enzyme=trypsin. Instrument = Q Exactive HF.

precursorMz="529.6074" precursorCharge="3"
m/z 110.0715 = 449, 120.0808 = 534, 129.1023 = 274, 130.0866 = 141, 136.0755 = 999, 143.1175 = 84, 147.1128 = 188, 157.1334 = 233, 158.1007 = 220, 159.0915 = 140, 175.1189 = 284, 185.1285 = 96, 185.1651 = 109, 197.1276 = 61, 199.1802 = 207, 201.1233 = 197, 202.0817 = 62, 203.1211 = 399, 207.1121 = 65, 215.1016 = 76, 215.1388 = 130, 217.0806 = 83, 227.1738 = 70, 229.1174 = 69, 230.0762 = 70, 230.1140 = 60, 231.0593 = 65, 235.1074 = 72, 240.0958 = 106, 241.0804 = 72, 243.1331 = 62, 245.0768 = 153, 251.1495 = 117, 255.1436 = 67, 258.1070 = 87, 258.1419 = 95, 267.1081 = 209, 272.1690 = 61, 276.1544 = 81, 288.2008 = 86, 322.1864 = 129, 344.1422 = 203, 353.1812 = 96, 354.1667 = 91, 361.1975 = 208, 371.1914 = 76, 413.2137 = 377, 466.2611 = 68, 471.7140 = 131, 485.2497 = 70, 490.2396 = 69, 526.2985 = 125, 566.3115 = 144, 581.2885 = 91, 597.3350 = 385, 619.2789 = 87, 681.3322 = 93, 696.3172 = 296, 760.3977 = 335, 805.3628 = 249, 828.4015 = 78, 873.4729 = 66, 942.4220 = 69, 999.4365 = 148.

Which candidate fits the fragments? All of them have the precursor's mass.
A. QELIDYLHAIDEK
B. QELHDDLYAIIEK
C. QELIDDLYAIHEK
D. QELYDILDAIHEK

Pick C, QELIDDLYAIHEK.

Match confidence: very strong, 99%
Fragment matches:
- 110.07: imm(H)
- 129.10: y1-H2O
- 130.09: y1-NH3
- 136.08: imm(Y)
- 147.11: y1
- 157.13: internal AI-CO
- 185.13: internal AI
- 199.18: internal LI-CO
- 201.12: internal ID-CO
- 207.11: y3++
- 215.14: internal EL-CO
- 227.17: internal LI
- 229.12: internal ID
- 230.11: a2
- 231.06: internal DD
- 235.11: internal YA
- 240.10: b2-H2O
- 241.08: b2-NH3
- 243.13: internal EL
- 251.15: internal IH
- 258.11: b2
- 258.14: y2-H2O
- 267.11: internal HE
- 276.15: y2
- 322.19: internal AIH
- 344.14: internal IDD
- 353.18: b3-H2O
- 354.17: b3-NH3
- 371.19: b3
- 413.21: y3
- 466.26: b4-H2O
- 485.25: internal YAIH
- 526.30: y4
- 581.29: b5-H2O
- 597.34: y5
- 696.32: b6-H2O
- 760.40: y6
- 873.47: y7